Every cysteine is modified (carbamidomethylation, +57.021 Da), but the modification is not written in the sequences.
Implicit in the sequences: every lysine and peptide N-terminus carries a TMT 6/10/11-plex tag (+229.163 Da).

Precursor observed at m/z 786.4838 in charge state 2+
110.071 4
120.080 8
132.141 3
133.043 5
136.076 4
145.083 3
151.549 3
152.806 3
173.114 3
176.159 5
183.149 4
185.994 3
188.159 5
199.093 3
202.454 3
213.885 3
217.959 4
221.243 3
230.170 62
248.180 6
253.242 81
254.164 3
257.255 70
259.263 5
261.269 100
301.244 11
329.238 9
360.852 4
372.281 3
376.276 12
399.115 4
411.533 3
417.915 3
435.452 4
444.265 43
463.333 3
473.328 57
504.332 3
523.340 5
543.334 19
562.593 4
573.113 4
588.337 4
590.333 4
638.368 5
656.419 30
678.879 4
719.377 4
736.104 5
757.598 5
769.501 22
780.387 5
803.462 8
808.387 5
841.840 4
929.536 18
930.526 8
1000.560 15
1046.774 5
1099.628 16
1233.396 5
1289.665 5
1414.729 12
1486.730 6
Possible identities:
1. VDVLICAVPK (almost certain)
PTMs: only the fixed ones; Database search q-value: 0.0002; Measured neutral mass: 1570.953 Da; Residues whose order the peaks leave open: none
Fragment assignments:
  133.04 C(cam) immonium
  230.17 intact tag
  301.24 a(1)
  329.24 b(1)
  376.28 y(1)
  444.27 b(2)
  473.33 y(2)
  543.33 b(3)
  656.42 b(4)
  769.50 b(5)
  803.46 y(5)
  929.54 b(6)
  1000.56 b(7)
  1099.63 b(8)

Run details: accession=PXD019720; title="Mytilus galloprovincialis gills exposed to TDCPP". Sample organism: Mytilus galloprovincialis. Recorded for this sample: run type: fraction series; material: gills; mixed conditions: control, solvent control (acetone) and TDCPP 10 µg/L at 7 and 28 days; extract: high pH reversed-phase peptide fraction; fraction: fraction 7. The sample was digested using trypsin. Spectra were acquired on LTQ Orbitrap Elite.